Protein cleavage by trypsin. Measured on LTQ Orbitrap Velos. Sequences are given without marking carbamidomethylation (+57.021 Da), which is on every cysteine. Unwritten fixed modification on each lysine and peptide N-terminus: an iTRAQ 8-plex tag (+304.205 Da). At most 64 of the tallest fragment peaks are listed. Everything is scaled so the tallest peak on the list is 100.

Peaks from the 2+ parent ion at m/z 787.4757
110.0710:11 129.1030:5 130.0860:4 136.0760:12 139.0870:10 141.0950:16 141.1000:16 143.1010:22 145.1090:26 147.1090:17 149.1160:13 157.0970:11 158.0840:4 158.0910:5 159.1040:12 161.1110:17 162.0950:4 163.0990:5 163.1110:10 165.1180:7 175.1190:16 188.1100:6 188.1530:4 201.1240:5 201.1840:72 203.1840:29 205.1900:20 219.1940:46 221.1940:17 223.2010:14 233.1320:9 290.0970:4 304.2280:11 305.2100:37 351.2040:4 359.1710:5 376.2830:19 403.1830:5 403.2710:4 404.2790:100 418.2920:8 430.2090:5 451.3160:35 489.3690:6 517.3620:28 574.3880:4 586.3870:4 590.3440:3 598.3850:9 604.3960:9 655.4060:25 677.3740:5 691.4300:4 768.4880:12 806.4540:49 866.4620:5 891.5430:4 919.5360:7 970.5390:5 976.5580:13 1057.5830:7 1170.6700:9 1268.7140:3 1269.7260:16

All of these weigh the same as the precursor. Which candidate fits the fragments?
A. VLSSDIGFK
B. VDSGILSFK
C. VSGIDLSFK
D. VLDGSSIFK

A: VLSSDIGFK.

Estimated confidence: 0.99
Annotated peaks: 290.0970 = SSD internal; 305.2100 = whole tag; 376.2830 = a1; 403.1830 = LSSD internal; 404.2790 = b1; 451.3160 = y1; 489.3690 = a2; 517.3620 = b2; 586.3870 = b3-H2O; 598.3850 = y2; 604.3960 = b3; 655.4060 = y3; 691.4300 = b4; 768.4880 = y4; 806.4540 = b5; 891.5430 = a6; 919.5360 = b6; 970.5390 = y6; 976.5580 = b7; 1057.5830 = y7; 1170.6700 = y8